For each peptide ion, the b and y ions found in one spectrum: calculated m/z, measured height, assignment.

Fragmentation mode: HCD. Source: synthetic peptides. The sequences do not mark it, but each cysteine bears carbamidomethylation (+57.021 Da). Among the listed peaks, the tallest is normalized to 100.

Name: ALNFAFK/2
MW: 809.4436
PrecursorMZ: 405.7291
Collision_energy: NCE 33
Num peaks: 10
147.113 43 y1
185.128 34 b2
294.181 95 y2
299.171 5 b3
365.218 53 y3
370.211 2 y6 2+
446.240 4 b4
512.287 39 y4
626.330 100 y5
739.414 19 y6

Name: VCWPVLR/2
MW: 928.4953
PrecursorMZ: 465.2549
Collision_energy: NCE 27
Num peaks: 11
175.119 4 y1
242.666 2 y4 2+
260.106 48 b2
288.203 1 y2
335.705 4 y5 2+
387.271 2 y3
415.721 13 y6 2+
446.186 3 b3
484.324 77 y4
670.404 100 y5
830.434 15 y6

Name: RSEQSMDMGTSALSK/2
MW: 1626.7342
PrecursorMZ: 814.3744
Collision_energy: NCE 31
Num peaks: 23
147.113 42 y1
234.145 100 y2
347.229 45 y3
373.183 6 b3
418.266 16 y4
483.194 8 b8 2+
501.242 10 b4
505.298 17 y5
511.705 16 b9 2+
562.229 16 b10 2+
663.367 7 y7
719.314 9 b6
736.324 6 y14 2+
794.408 32 y8
834.341 100 b7
909.435 7 y9
965.382 31 b8
1022.403 19 b9
1123.451 15 b10
1210.483 18 b11
1281.520 87 b12
1394.604 64 b13
1481.636 19 b14

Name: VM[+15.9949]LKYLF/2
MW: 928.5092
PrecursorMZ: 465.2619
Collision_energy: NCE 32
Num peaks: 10
166.086 100 y1
247.111 16 b2
279.170 8 y2
360.195 6 b3
488.290 7 b4
570.329 10 y4
651.353 15 b5
683.413 11 y5
764.438 5 b6
830.448 11 y6

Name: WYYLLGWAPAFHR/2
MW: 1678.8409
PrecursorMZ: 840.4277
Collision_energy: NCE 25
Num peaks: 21
175.119 4 y1
312.178 6 y2
350.150 24 b2
459.246 1 y3
513.213 35 b3
527.783 2 y9 2+
584.325 3 y10 2+
626.297 18 b4
627.336 44 y5
665.856 18 y11 2+
698.373 35 y6
739.381 15 b5
747.388 5 y12 2+
796.403 8 b6
884.453 26 y7
941.474 100 y8
982.482 5 b7
1053.519 9 b8
1054.558 45 y9
1167.642 21 y10
1330.705 17 y11